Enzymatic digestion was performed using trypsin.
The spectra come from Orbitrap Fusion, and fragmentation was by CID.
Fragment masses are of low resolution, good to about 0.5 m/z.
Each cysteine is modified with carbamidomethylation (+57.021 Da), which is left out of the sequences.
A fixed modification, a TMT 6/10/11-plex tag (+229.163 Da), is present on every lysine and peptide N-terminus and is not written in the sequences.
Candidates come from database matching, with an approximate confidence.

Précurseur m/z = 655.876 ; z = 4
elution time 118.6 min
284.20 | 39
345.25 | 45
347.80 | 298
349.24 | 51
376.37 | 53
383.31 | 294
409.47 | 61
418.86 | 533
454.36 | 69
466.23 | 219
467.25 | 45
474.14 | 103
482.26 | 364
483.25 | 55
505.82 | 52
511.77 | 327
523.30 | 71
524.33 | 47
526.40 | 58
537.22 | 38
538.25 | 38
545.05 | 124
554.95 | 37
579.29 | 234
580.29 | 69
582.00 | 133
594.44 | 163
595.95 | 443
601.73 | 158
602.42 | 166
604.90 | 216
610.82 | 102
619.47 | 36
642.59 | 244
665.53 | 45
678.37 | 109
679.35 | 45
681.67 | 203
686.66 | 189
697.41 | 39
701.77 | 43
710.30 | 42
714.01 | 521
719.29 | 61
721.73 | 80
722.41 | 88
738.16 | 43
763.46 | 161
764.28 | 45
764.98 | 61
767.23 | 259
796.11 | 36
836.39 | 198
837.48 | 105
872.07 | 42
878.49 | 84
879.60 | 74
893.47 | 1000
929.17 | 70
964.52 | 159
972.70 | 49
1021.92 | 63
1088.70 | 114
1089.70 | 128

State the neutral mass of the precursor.
2619.475 Da. Working: subtract the proton mass 1.00728 from the m/z, then multiply by 4.

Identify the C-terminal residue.
Residue: arginine (R).

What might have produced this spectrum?
- DHPDAAPEKLPISLVIGAYR, probability 99%

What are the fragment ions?
893.47 [y14²⁺], 418.86 [b6²⁺], 714.01 [y18³⁺], 595.95 [y14³⁺], 482.26 [b2], 511.77 [b10³⁺], 347.80 [b4²⁺], 383.31 [b5²⁺], 767.23 [b10²⁺], 579.29 [y5 or b3], 466.23 [y4], 681.67 [y17³⁺ or b15³⁺], 836.39 [b6], 964.52 [y16²⁺], 601.73 [y11²⁺], 582.00 [b12³⁺], 545.05 [y10²⁺], 1088.70 [y10], 678.37 [y6], 837.48 [b6 iso1], 610.82 [b13³⁺], 878.49 [y8], 483.25 [b2 iso1], 679.35 [y6 iso1], 345.25 [b1], 872.07 [b12²⁺]

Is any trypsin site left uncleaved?
1 missed: after K9.

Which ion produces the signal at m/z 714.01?
Peak m/z 714.01 -> y18³⁺: the last 18 residues (PDAAPEKLPISLVIGAYR), charge 3+.